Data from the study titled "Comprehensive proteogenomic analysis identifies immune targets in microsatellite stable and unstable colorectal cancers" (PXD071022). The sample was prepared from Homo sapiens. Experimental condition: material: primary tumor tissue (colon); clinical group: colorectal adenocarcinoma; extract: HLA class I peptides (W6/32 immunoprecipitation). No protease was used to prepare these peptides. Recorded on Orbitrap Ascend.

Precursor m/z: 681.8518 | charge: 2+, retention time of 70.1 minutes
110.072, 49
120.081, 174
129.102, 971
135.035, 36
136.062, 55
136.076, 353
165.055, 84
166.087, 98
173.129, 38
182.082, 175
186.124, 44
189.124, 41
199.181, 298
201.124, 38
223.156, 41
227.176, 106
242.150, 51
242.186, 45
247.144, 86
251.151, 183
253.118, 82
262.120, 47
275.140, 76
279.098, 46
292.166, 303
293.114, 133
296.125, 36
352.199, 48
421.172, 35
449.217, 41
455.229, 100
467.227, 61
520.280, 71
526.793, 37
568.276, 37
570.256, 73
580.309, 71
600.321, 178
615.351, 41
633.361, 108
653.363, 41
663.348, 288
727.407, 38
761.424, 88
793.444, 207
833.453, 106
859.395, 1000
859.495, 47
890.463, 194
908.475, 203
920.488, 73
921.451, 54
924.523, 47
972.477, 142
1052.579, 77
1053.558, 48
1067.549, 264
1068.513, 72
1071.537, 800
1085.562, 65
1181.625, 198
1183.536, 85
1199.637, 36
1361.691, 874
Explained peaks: 136.076 imm. Y, 182.082 y1, 275.140 b2-NH3, 292.166 b2, 293.114 y2-H2O, 421.172 y3-H2O, 455.229 b3, 520.280 internal KYDL, 526.793 b8 2+, 570.256 b4, 600.321 y9 2+, 793.444 y6, 890.463 y7-H2O, 908.475 y7, 924.523 b7, 1052.579 b8, 1071.537 y8, 1181.625 b9, 1199.637 y9
Leading candidate: YKYDLKLQEY (firm)
Mods: none
Molecular formula: C65H95N13O19
Precursor error: +1.7 ppm
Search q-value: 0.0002
Stretches of unproven order: L5-L7